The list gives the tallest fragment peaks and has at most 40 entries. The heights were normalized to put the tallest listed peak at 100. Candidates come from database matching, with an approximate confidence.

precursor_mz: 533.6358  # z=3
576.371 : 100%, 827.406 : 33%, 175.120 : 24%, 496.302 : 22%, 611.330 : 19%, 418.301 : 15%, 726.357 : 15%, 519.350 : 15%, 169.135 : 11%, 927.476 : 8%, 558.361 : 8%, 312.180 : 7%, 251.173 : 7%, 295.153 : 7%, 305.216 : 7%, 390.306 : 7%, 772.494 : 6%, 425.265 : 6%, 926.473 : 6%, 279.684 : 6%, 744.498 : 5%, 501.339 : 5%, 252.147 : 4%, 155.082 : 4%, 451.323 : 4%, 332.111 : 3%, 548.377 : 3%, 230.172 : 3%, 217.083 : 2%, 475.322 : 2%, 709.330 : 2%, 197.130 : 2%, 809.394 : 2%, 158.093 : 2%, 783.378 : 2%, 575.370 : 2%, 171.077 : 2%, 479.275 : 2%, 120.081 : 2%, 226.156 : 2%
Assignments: 175.120 y1 +R | 312.180 y2 +H | 425.265 y3 +L | 496.302 y4 +A | 611.330 y5 +D | 726.357 y6 +D | 827.406 y7 +T | 926.473 y8 +V | 418.301 b1 +(+304.21)-L | 519.350 b2 +T | 576.371 b3 +G | 772.494 b5 +PV | 158.093 y1-NH3 | 295.153 y2-NH3 | 479.275 y4-NH3 | 709.330 y6-NH3 | 809.394 y7-H2O | 501.339 b2-H2O | 558.361 b3-H2O | 390.306 a1 | 548.377 a3 | 744.498 a5 | 155.082 internal GP | 169.135 internal PV-CO | 197.130 internal PV | 217.083 internal TD | 332.111 internal TDD | 305.216 whole tag
Top candidate: (+304.21)-LTGPVTDDALHR, 99%
Molecular formula: C63[13C]7H116N18[15N]2O22
Theoretical neutral mass: 1597.8749 Da
Precursor error: +6.7 ppm
Cleavages seen: 11 of 11

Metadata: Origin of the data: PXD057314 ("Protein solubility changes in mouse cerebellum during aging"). Sample organism: Mus musculus. The sample: run type: fraction series; material: cerebellum; fraction: 64. Enzymatic digestion was performed using trypsin. Spectra from Orbitrap Exploris 480, fragmentation method HCD.